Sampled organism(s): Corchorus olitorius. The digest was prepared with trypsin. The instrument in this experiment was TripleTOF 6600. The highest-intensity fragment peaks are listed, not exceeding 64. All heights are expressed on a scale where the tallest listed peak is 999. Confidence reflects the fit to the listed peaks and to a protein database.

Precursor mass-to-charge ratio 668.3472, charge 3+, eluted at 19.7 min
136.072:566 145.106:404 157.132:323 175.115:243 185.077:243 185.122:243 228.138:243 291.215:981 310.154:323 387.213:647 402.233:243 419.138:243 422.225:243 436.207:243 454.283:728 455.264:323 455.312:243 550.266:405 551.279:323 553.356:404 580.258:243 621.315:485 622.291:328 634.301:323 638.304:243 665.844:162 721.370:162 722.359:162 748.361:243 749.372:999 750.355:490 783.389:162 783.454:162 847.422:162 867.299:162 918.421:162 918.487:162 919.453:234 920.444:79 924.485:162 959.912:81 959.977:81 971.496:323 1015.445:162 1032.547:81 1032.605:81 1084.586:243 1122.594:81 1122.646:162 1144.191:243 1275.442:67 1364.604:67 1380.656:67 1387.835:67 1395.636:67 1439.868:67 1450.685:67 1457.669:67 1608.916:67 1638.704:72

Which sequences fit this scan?
  [+144.1021]-GNAYAQVAISTDDVYK[+144.1021]: 99%

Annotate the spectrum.
291.215 (y1), 454.283 (y2), 553.356 (y3), 783.389 (y5), 971.496 (y7), 1084.586 (y8), 387.213 (b3), 550.266 (b4), 621.315 (b5), 749.372 (b6), 919.453 (b8), 1032.547 (b9), 1450.685 (b13), 721.370 (a6), 419.138 (int(STDD)), 920.444 (b8 13C)

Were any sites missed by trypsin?
No, none.

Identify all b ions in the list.
b3, b4, b5, b6, b8, b9 and b13.

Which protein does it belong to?
Lactoylglutathione lyase (COLO4_31789, A0A1R3H3J9), residues 220 to 235.

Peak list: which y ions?
y1, y2, y3, y5, y7 and y8.